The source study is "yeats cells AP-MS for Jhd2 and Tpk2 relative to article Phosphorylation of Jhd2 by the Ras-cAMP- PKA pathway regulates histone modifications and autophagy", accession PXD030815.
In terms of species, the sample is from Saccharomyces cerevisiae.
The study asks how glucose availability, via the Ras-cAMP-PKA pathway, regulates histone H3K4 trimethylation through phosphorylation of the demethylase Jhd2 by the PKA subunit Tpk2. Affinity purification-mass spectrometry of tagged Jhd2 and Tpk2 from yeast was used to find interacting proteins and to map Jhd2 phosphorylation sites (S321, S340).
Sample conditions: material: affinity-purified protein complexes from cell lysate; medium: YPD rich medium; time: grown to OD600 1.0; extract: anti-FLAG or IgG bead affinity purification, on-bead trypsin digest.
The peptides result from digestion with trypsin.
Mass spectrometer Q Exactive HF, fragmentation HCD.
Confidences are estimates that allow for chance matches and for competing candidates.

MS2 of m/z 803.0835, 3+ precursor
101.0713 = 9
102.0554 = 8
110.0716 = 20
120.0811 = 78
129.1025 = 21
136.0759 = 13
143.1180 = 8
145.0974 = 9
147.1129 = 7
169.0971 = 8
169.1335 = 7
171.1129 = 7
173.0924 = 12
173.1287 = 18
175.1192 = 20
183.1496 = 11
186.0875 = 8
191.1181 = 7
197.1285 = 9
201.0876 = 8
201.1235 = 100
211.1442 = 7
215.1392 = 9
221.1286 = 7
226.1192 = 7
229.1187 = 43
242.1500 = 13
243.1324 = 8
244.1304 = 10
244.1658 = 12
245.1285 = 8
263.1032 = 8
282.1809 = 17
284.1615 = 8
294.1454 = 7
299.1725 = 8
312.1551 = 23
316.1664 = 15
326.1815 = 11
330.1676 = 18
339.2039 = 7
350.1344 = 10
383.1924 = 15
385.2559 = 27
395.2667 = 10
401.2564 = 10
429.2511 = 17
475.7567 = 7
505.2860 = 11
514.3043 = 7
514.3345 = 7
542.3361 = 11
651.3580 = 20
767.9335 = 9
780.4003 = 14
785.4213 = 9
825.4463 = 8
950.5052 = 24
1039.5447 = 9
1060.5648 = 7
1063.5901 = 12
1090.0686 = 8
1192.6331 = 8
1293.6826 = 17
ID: DLTAEEVDKITELGLEHEPLR
Reliability: firm
Monoisotopic mass: 2406.2278 Da
Precursor mass error: +0.3 ppm
Share of listed intensity explained: 58%
Bond coverage: 13 of 20
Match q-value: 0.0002
Protein: NADPH-dependent alpha-keto amide reductase (YDL124W, Q07551)
Order taken from the database: D1-L2, A4-V7, K9-I10, G14-L15, P19-L20
Fragment matches:
| m/z | ion |
|---|---|
| 102.06 | immonium E |
| 110.07 | immonium H |
| 143.12 | internal-LG-CO |
| 145.10 | internal-TA-CO |
| 171.11 | internal-LG |
| 173.09 | internal-TA |
| 175.12 | y1 |
| 183.15 | internal-PL-CO |
| 197.13 | internal-LT-H2O |
| 201.09 | internal-AE |
| 201.12 | a2 |
| 211.14 | internal-PL |
| 215.14 | internal-LT |
| 229.12 | b2 |
| 243.13 | internal-EL |
| 244.13 | internal-DK |
| 312.16 | b3-H2O |
| 326.18 | y5++ |
| 330.17 | b3 |
| 383.19 | b4-H2O |
| 385.26 | y3 |
| 475.76 | y8++ |
| 514.30 | y4 |
| 651.36 | y5 |
| 767.93 | y13++ |
| 780.40 | y6 |
| 825.45 | y14++ |
| 950.51 | y8 |
| 1039.54 | y18++ |
| 1063.59 | y9 |
| 1090.07 | y19++ |
| 1192.63 | y10 |
| 1293.68 | y11 |